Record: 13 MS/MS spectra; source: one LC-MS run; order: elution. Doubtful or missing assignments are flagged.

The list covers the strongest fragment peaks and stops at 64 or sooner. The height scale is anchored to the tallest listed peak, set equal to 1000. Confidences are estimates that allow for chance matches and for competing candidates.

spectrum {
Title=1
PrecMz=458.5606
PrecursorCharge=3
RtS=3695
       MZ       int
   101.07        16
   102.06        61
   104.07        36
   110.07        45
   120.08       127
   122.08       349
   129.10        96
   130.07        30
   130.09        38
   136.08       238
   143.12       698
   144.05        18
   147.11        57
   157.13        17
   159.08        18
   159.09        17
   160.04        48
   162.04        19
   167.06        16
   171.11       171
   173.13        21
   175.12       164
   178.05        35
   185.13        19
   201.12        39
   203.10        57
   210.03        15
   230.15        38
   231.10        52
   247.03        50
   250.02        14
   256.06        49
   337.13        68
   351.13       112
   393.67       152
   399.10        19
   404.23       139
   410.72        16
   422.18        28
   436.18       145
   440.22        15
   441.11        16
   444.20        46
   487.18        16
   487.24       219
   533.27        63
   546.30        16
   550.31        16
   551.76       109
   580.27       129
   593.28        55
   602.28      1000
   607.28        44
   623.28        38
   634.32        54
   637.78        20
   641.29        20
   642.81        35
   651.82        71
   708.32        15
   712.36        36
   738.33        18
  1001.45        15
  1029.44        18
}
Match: AVTEAFVTESAAR with a sodium ion in place of a proton (+21.982 Da); the site is not settled
Probability correct: 0.90
Alternatives: -
Fragment ions:
E immonium: 102.06
F immonium: 120.08
a2+: 143.12
int. SA: 159.08
b2+: 171.11
int. VT-CO: 173.13
y1+: 175.12
int. VT: 201.12
int. TE-CO: 203.10
int. TE: 231.10
y4+: 404.23
y5+: 533.27
y10++: 551.76
y11-H2O++: 593.28
y11++: 602.28
b6-H2O+: 623.28
y6+: 634.32
b6+: 641.29
y12-H2O++: 642.81
y12++: 651.82

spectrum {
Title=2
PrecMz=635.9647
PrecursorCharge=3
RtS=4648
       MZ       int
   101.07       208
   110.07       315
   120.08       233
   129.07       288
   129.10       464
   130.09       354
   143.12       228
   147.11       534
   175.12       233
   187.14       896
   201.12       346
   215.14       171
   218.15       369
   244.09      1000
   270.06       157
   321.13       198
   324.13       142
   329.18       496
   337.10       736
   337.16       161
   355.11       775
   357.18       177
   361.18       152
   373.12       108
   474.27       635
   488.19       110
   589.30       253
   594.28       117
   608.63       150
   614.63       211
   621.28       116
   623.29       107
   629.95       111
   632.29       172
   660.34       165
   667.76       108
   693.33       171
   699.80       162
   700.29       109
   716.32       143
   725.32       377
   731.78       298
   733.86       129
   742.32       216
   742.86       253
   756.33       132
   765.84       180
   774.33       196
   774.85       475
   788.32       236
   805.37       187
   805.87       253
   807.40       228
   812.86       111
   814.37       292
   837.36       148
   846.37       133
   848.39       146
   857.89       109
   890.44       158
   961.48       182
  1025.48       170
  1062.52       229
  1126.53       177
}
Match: TLNDM(+15.99)RQEYEQLIAK + a potassium ion in place of a proton (+37.956 Da) (site open)
Probability correct: 0.90
Alternatives: -
Fragment ions:
Q immonium: 101.07
y1-H2O+: 129.10
y1-NH3+: 130.09
y1+: 147.11
a2+: 187.14
y2-NH3+: 201.12
b2+: 215.14
y2+: 218.15
b3+: 329.18
precursor-CH4SO+++: 614.63
precursor-H2O+++: 629.95
b10++: 667.76
b11++: 731.78
b12++: 788.32
y13-CH4SO++: 814.37
y13-H2O++: 837.36
y13++: 846.37

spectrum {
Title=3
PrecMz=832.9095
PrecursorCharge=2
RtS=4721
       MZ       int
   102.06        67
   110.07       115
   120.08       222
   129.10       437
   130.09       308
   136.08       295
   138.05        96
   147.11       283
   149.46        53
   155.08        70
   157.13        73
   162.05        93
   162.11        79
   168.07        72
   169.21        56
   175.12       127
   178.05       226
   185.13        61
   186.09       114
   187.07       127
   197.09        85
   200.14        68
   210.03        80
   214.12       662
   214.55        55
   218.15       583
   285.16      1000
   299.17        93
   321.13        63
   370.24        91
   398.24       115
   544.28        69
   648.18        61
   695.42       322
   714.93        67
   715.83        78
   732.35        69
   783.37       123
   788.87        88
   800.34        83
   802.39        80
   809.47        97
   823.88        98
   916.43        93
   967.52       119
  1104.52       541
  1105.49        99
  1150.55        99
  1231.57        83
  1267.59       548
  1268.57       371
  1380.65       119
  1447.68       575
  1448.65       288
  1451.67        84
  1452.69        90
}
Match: VNALYSTPSIYTDAK + a sodium ion in place of a proton (+21.982 Da) (site open)
Probability correct: 0.45
Alternatives: VNALYSTPSLYTDAK + a sodium ion in place of a proton (+21.982 Da) (site open) (confidence 0.45)
Fragment ions for the leading candidate:
y1-H2O+: 129.10
y1-NH3+: 130.09
Y immonium: 136.08
y1+: 147.11
int. AL-CO: 157.13
int. AL: 185.13
int. NA: 186.09
b2-NH3+: 197.09
y2-H2O+: 200.14
b2+: 214.12
y2+: 218.15
b3+: 285.16
int. NAL: 299.17
a4+: 370.24
b4+: 398.24
b5-NH3+: 544.28
y6+: 732.35
y14++: 783.37
y8+: 916.43
y10+: 1104.52
y11+: 1267.59
y12+: 1380.65
b13+: 1447.68

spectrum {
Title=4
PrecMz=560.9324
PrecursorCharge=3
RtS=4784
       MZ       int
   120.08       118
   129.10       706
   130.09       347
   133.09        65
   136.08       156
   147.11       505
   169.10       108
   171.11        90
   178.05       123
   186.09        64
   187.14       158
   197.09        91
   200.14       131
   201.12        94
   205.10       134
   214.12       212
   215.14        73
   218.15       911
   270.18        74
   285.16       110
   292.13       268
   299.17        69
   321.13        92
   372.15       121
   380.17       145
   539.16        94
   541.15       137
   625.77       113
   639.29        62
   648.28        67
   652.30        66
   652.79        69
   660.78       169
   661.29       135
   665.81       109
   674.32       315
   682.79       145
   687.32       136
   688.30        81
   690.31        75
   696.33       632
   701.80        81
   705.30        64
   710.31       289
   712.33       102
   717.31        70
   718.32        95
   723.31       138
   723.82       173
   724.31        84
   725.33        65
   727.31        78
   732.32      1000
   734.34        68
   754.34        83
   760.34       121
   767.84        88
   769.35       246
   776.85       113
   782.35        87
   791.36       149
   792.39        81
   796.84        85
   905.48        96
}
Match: VNALYSTPSIYTDAK + a calcium ion in place of two protons (+37.947 Da) (site open)
Probability correct: 0.20
Alternatives: VNALYSTPSLYTDAK and a calcium ion in place of two protons (+37.947 Da), position not fixed by the fragments (confidence 0.20); other (confidence 0.60)
Fragment ions for the leading candidate:
y1-H2O+: 129.10
y1-NH3+: 130.09
Y immonium: 136.08
y1+: 147.11
b2-NH3+: 197.09
y2-H2O+: 200.14
y2-NH3+: 201.12
b2+: 214.12
y2+: 218.15
b3+: 285.16
int. NAL: 299.17
y12-NH3++: 690.31
y13-H2O++: 725.33
y13++: 734.34
y14-H2O++: 782.35
y14++: 791.36

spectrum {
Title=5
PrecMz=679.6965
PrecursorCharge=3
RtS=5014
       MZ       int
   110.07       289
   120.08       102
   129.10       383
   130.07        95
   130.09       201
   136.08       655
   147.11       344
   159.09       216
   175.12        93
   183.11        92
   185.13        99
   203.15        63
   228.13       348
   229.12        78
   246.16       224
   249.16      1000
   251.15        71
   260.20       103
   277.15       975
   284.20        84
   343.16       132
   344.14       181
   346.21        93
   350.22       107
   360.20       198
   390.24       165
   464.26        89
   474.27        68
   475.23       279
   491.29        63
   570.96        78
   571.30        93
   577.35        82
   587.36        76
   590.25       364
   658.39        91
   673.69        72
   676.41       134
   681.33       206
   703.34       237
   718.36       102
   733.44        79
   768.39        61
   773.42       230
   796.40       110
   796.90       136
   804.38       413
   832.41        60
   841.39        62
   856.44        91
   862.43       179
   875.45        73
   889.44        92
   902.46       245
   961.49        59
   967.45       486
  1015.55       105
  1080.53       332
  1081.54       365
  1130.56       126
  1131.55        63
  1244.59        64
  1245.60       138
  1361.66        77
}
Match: LNVHLVPH(+57.02)THDDVGWLK
Probability correct: 0.25
Alternatives: LNVHLVPHTH(+57.02)DDVGWLK (confidence 0.20); LNVHLVPHTHD(+57.02)DVGWLK (confidence 0.15); LNVHLVPHTHDD(+57.02)VGWLK (confidence 0.15); other (confidence 0.25)
Fragment ions for the leading candidate:
H immonium: 110.07
y1-H2O+: 129.10
y1-NH3+: 130.09
y1+: 147.11
W immonium: 159.09
b2+: 228.13
y2+: 260.20
int. VHL: 350.22
b4+: 464.26
y14+++: 570.96
y14+++ isotope: 571.30
b5+: 577.35
precursor-H2O+++: 673.69
b6+: 676.41
y11++: 681.33
b12++: 718.36
b14++: 796.40
b14++ isotope: 796.90
b15++: 889.44
y11+: 1361.66

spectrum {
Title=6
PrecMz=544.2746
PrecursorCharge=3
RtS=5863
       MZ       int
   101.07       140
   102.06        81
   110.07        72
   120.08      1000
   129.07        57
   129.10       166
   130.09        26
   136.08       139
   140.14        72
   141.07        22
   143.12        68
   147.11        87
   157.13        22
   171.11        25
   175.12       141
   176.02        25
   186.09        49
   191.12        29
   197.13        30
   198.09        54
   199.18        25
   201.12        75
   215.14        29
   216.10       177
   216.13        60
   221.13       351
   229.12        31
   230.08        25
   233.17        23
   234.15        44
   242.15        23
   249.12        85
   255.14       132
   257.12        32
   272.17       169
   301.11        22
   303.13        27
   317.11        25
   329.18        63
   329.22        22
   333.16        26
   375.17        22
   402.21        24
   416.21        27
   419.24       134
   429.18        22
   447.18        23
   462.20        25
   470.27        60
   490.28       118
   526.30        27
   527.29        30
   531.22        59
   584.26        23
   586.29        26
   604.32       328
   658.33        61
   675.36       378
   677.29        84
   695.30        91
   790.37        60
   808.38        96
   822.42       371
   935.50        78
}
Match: TFGSSSQIFANAFPR picked at isotope +1
Probability correct: 0.99
Alternatives: -
Fragment ions:
Q immonium: 101.07
F immonium: 120.08
y1+: 175.12
int. AN: 186.09
int. SQ-H2O: 198.09
int. SQ: 216.10
a2+: 221.13
int. QI: 242.15
b2+: 249.12
y2-NH3+: 255.14
int. ANA: 257.12
y2+: 272.17
int. SSQ: 303.13
int. SQI: 329.18
int. FAN: 333.16
b4-H2O+: 375.17
y3-NH3+: 402.21
int. SSQI: 416.21
y3+: 419.24
b5-H2O+: 462.20
y4+: 490.28
y5+: 604.32
y6-NH3+: 658.33
y6+: 675.36
b7-H2O+: 677.29
b7+: 695.30
b8-H2O+: 790.37
b8+: 808.38
y7+: 822.42
y8+: 935.50

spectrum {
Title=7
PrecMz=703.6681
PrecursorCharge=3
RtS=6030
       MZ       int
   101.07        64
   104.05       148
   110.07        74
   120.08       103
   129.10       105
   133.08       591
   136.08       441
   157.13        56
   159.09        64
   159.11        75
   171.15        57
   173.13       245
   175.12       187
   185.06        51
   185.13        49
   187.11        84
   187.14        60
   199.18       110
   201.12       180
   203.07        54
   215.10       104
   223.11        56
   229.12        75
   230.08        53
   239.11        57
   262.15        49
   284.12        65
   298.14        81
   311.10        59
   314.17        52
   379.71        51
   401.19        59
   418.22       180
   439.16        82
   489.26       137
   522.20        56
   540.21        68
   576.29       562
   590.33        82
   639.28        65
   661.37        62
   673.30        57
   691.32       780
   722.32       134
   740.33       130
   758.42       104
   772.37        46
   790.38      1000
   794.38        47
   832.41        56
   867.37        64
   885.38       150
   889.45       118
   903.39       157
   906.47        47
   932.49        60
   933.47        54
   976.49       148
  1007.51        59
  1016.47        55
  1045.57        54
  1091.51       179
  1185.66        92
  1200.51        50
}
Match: TVYM(+15.99)QTYIDSVVDSAGWR picked at isotope +2
Probability correct: 0.99
Alternatives: -
Fragment ions:
Q immonium: 101.07
Y immonium: 136.08
W immonium: 159.09
int. SV-CO: 159.11
a2+: 173.13
y1+: 175.12
int. DS-H2O: 185.06
int. SV: 187.11
b2+: 201.12
int. DS: 203.07
int. VD: 215.10
int. ID: 229.12
int. YM(+15.99): 311.10
int. VVD: 314.17
y3-NH3+: 401.19
y3+: 418.22
int. YM(+15.99)Q: 439.16
y4+: 489.26
int. YM(+15.99)QT: 540.21
y5+: 576.29
b5+: 639.28
y6-H2O+: 673.30
y6+: 691.32
b6-H2O+: 722.32
b6+: 740.33
y7-H2O+: 772.37
y7+: 790.38
b7-H2O+: 885.38
y8+: 889.45
b7+: 903.39
y9+: 976.49
b8+: 1016.47
y10+: 1091.51

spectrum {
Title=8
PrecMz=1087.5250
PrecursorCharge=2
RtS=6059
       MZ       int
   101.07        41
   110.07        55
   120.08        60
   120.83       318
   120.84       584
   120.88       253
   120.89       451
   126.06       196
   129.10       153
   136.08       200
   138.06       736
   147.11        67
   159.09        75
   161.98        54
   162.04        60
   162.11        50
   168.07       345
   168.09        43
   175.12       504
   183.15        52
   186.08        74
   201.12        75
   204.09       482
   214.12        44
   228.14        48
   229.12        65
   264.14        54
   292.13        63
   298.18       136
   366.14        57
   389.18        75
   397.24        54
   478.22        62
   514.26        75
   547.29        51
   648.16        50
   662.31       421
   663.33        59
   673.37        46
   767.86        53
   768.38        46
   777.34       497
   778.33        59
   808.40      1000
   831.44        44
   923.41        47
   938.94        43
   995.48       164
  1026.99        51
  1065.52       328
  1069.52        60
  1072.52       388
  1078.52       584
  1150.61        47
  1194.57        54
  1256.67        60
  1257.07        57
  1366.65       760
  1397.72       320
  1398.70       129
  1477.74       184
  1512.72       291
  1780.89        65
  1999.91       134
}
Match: SPIVQDDITLFDYNVQER with a sodium ion in place of a proton (+21.982 Da) (unlocalised)
Probability correct: 0.40
Alternatives: other (confidence 0.60)
Fragment ions:
Q immonium: 101.07
F immonium: 120.08
Y immonium: 136.08
y1+: 175.12
int. DI-CO: 201.12
int. NV: 214.12
int. VQ: 228.14
int. DI: 229.12
b3+: 298.18
b4+: 397.24
y4-NH3+: 514.26
b6+: 662.31
b7+: 777.34
y6+: 808.40
y7+: 923.41
y15++: 938.94
y16++: 995.48
precursor-H2O++: 1078.52
b12+: 1366.65
y11+: 1397.72
y12+: 1512.72
b17+: 1999.91

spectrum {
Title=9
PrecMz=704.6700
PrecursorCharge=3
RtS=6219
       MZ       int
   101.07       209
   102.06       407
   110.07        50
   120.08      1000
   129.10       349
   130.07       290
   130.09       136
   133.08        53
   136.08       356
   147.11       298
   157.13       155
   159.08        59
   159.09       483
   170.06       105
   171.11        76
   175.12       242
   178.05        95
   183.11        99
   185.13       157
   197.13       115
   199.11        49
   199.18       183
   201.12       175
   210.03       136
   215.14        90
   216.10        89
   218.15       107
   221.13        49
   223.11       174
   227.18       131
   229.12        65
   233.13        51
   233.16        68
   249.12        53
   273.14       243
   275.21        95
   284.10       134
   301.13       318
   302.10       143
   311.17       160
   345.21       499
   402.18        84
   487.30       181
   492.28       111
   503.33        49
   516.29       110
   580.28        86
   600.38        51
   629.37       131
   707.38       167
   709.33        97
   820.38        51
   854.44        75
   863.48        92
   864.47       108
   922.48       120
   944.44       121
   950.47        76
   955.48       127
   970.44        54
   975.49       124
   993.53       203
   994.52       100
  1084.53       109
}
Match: NWTPVNWEETFNTFPTK picked at isotope +1
Probability correct: 0.98
Alternatives: -
Fragment ions:
E immonium: 102.06
F immonium: 120.08
y1-H2O+: 129.10
y1-NH3+: 130.09
y1+: 147.11
W immonium: 159.09
a2+: 273.14
b2-NH3+: 284.10
b2+: 301.13
int. PVN: 311.17
y3+: 345.21
b3+: 402.18
y4+: 492.28
b5-H2O+: 580.28
y6+: 707.38
y7+: 854.44
y8+: 955.48
y9+: 1084.53

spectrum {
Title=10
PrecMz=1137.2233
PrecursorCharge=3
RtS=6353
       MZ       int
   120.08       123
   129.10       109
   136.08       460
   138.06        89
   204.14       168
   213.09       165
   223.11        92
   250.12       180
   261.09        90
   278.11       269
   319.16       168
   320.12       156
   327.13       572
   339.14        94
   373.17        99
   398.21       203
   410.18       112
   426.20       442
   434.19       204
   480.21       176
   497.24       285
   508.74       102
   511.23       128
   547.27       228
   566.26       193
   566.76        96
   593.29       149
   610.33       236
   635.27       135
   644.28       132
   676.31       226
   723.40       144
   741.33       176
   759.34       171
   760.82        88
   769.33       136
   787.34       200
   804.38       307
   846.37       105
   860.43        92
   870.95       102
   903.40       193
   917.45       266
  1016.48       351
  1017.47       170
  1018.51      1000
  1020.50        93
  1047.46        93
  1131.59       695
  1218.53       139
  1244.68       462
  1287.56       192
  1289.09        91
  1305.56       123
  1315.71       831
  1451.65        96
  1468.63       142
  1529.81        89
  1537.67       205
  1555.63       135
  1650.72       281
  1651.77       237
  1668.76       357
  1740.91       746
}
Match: NSHATTFSGIDSSYSLPDNVALITLQELDDGK picked at isotope +1
Probability correct: 0.99
Alternatives: -
Fragment ions:
F immonium: 120.08
y1-H2O+: 129.10
Y immonium: 136.08
y2+: 204.14
int. PD: 213.09
y3+: 319.16
int. PDN: 327.13
b3+: 339.14
int. SGID: 373.17
b4+: 410.18
int. PDNV: 426.20
y4+: 434.19
int. PDNVA: 497.24
b10++: 508.74
b5+: 511.23
y5+: 547.27
b11++: 566.26
b13-H2O++: 644.28
y6+: 676.31
b7-H2O+: 741.33
b7+: 759.34
b15-H2O++: 769.33
y7-NH3+: 787.34
y7+: 804.38
b8+: 846.37
y16++: 870.95
b9+: 903.40
y8+: 917.45
b10+: 1016.48
y9+: 1018.51
b20++: 1047.46
y10+: 1131.59
b12+: 1218.53
y11+: 1244.68
b13-H2O+: 1287.56
b13+: 1305.56
y12+: 1315.71
b14+: 1468.63
b15-H2O+: 1537.67
b16-H2O+: 1650.72
b16+: 1668.76
y16+: 1740.91

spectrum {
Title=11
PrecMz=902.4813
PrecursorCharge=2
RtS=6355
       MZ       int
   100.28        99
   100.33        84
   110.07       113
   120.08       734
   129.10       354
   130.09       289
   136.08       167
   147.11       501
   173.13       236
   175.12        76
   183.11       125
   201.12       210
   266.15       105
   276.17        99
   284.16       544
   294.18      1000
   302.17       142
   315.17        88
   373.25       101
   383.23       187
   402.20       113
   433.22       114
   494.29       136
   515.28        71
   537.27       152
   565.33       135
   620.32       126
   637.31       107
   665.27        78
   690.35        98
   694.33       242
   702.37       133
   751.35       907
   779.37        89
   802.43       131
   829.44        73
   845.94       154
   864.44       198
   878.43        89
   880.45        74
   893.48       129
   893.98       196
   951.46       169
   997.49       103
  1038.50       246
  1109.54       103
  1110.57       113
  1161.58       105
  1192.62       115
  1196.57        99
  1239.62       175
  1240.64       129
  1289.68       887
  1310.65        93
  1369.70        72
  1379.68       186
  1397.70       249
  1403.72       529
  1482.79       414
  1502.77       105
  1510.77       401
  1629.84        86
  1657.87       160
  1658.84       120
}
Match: ISTVNPYTVLEASIFK, carrying a sodium ion in place of a proton (+21.982 Da) at an undetermined site
Probability correct: 0.90
Alternatives: -
Fragment ions:
F immonium: 120.08
y1-H2O+: 129.10
y1-NH3+: 130.09
Y immonium: 136.08
y1+: 147.11
a2+: 173.13
b2-H2O+: 183.11
b2+: 201.12
y2-H2O+: 276.17
b3-H2O+: 284.16
y2+: 294.18
b3+: 302.17
int. TVN: 315.17
b4-H2O+: 383.23
int. STVN: 402.20
y4+: 494.29
b5+: 515.28
y5+: 565.33
y12++: 702.37
y14++: 802.43
y7+: 829.44
y15++: 845.94
precursor-H2O++: 893.48
precursor-NH3++: 893.98
y10+: 1192.62
b11+: 1239.62
y11+: 1289.68
b12+: 1310.65
a13+: 1369.70
b13-H2O+: 1379.68
b13+: 1397.70
y12+: 1403.72
a14+: 1482.79
y13+: 1502.77
b14+: 1510.77
a15+: 1629.84
b15+: 1657.87

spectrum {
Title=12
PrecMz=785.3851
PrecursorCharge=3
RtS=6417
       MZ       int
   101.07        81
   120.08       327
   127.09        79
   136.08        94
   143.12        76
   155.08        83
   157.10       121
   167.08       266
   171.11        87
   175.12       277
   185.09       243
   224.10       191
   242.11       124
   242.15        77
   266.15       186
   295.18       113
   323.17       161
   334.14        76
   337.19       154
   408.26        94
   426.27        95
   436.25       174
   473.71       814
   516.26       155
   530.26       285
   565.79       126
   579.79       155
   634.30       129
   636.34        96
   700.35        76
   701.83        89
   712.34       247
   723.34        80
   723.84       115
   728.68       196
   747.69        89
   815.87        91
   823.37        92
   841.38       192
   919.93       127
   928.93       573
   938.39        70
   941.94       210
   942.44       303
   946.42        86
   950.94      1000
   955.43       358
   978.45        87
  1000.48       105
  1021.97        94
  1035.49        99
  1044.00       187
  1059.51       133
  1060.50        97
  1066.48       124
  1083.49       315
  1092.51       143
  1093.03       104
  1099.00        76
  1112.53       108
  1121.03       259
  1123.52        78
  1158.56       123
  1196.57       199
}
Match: LGPSVPEIDLVLQNESTYWR plus a calcium ion in place of two protons (+37.947 Da), site not determined
Probability correct: 0.90
Alternatives: -
Fragment ions:
Q immonium: 101.07
int. GP-CO: 127.09
Y immonium: 136.08
a2+: 143.12
int. GP: 155.08
int. PS-CO: 157.10
int. PS-H2O: 167.08
b2+: 171.11
y1+: 175.12
int. PS: 185.09
int. GPS-H2O: 224.10
int. GPS: 242.11
int. LQ: 242.15
b4-H2O+: 337.19
b5-H2O+: 436.25
y5+: 712.34
y18+++: 728.68
y19+++: 747.69
y6-H2O+: 823.37
y6+: 841.38
y7-NH3+: 938.39
y15-H2O++: 941.94
y15-NH3++: 942.44
b9+: 946.42
y15++: 950.94
y7+: 955.43
y16++: 1000.48
y17-NH3++: 1035.49
y17++: 1044.00
b10+: 1059.51
y8+: 1083.49
y18++: 1092.51
y19-NH3++: 1112.53
y19++: 1121.03
y9+: 1196.57

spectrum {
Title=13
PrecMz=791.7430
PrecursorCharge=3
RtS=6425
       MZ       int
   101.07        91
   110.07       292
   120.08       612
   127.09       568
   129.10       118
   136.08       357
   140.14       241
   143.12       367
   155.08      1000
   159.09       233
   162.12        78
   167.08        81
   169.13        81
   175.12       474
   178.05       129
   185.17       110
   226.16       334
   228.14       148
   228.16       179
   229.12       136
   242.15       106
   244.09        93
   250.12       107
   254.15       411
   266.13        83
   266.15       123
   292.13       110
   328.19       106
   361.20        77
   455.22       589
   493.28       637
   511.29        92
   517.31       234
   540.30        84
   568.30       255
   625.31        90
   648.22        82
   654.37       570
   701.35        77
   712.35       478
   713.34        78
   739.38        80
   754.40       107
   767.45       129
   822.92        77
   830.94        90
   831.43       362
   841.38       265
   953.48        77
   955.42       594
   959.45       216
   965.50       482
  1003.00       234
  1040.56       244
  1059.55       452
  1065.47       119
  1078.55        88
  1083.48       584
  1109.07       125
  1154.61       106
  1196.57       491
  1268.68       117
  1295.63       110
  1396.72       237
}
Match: (+57.02)-LGPSVPEIDLVLQNESTYWR
Probability correct: 0.70
Alternatives: other (confidence 0.30)
Fragment ions:
Q immonium: 101.07
Y immonium: 136.08
a1+: 143.12
W immonium: 159.09
y1+: 175.12
b2+: 228.14
y2+: 361.20
int. PEID: 455.22
b5-H2O+: 493.28
b5+: 511.29
int. PEIDL: 568.30
y4+: 625.31
y5+: 712.35
y6+: 841.38
y7+: 955.42
b9+: 965.50
y8-H2O+: 1065.47
y8+: 1083.48
y9+: 1196.57
y10+: 1295.63

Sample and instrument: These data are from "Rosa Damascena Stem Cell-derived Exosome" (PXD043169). Taxon: Rosa x damascena. Sample conditions: material: stem cell-derived exosome; extract: SDS-PAGE in-gel tryptic digest. Enzyme used for proteolysis: trypsin. Data acquired on Q Exactive.